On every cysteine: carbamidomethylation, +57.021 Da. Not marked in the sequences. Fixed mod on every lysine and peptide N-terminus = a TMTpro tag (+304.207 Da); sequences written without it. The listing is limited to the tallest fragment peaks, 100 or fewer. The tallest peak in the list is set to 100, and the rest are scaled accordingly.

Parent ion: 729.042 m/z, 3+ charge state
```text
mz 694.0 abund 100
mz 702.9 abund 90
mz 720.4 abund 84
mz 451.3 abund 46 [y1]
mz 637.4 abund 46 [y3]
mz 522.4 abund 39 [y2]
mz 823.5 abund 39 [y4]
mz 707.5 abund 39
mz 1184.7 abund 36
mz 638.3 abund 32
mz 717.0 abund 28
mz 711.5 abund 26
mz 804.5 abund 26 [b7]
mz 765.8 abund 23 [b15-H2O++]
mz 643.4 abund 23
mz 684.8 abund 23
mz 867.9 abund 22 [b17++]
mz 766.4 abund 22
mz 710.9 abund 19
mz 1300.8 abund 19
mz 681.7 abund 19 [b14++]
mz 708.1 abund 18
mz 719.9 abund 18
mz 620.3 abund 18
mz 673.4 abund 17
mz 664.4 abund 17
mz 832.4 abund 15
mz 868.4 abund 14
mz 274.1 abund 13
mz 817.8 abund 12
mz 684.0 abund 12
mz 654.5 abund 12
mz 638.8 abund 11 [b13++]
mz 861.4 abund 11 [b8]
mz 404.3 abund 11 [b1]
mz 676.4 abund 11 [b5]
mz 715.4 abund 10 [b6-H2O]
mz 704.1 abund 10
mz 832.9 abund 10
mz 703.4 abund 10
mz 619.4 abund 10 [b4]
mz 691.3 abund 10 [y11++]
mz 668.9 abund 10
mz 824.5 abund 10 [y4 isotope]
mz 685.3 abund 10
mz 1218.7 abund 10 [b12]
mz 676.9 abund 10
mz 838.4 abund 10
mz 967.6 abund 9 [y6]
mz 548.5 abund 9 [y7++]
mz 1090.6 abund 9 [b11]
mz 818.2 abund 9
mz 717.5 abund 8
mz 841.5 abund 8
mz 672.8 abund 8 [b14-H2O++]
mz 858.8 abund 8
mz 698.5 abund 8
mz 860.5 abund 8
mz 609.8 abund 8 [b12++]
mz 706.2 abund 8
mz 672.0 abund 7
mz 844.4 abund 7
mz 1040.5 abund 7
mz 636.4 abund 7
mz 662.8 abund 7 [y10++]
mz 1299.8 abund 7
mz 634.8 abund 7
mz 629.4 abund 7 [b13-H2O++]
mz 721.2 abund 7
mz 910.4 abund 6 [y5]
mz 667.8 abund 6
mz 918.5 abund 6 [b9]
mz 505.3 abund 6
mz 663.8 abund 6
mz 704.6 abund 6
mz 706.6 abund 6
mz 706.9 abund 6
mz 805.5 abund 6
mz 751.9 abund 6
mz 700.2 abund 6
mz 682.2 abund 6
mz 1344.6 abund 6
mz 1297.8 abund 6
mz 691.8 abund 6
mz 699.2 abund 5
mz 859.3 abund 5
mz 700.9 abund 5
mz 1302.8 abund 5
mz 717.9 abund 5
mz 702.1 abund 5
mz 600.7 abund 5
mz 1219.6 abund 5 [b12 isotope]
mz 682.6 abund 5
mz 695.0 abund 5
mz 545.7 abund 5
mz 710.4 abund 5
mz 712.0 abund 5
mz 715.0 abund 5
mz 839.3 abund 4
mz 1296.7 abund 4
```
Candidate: VTGGGGAGGGDQGSWDAK
Certainty: 99%
Modifications: only the fixed ones
Theoretical neutral mass: 2184.1057 Da
Bonds covered: 13 of 17
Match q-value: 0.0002

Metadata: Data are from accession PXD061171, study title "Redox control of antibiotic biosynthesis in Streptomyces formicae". Taxonomy: Streptomyces formicae. Recorded for this sample: material: whole-cell biomass; medium: SFM agar; time: 5 days growth. Cleavage enzyme: trypsin. Instrument: Orbitrap Eclipse, CID. Fragment tolerance: 0.5 m/z.